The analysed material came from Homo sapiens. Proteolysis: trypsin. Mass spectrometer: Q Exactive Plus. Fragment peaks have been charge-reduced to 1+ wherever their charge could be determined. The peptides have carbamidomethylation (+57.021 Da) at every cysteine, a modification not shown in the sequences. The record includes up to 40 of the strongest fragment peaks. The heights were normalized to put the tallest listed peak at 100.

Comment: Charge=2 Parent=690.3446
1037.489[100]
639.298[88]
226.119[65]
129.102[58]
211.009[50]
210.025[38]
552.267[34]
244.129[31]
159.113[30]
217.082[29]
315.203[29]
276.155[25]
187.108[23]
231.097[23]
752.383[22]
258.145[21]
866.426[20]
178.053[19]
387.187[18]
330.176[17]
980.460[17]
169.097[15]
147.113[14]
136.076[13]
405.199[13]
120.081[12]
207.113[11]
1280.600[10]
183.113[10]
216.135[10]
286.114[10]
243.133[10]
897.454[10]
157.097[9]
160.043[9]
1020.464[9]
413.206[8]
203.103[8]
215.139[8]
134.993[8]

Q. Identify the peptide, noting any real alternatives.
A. VSGVGNNISFEEK
Posterior probability: 99%
Alternatives: none found

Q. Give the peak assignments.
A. 120.081 is imm F | 129.102 is y1-H2O | 147.113 is y1 | 157.097 is internal-GV | 159.113 is a2 | 169.097 is b2-H2O | 187.108 is b2 | 216.135 is a3 | 226.119 is b3-H2O | 244.129 is b3 | 258.145 is y2-H2O | 276.155 is y2 | 286.114 is internal-GNN | 387.187 is y3-H2O | 405.199 is y3 | 552.267 is y4 | 639.298 is y5 | 752.383 is y6 | 866.426 is y7 | 980.460 is y8 | 1020.464 is y9-NH3 | 1037.489 is y9

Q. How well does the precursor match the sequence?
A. Error in ppm: +1.3 (calculated m/z 690.3437).

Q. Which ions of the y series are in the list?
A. y1, y2, y3, y4, y5, y6, y7, y8 and y9.